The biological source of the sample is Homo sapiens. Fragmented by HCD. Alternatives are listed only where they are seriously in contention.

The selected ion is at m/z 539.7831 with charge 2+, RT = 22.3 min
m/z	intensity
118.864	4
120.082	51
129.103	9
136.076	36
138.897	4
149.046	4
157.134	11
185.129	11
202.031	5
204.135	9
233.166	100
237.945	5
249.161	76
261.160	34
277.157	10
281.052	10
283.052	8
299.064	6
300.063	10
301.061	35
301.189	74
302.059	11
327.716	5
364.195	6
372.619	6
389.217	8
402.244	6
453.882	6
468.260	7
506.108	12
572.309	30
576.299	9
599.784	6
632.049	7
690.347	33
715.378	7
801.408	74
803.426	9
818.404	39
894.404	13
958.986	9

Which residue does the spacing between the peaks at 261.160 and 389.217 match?
Difference 128.057, in line with glutamine (Q) (residue mass 128.059).

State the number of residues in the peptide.
The peptide is 10 residues long.

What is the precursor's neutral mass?
In daltons, 1077.552, from (m/z − 1.00728) × 2.

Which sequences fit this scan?
FLQNSSTPGK (prob. 99%)

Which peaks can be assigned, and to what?
immonium F 120.082
y1-H2O 129.103
y2 204.135
a2 233.166
b2 261.160
y3 301.189
b3 389.217
y6 576.299
y7 690.347
y8 818.404

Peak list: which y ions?
y2, y3, y6, y7 and y8.

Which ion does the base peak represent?
It is a2 at m/z 233.166: the first 2 residues (FL), charge 1+, minus CO.

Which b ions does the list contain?
b2 and b3.

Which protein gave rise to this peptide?
Regulator of G-protein signaling 2 (RGS2, P41220), residues 48 to 57.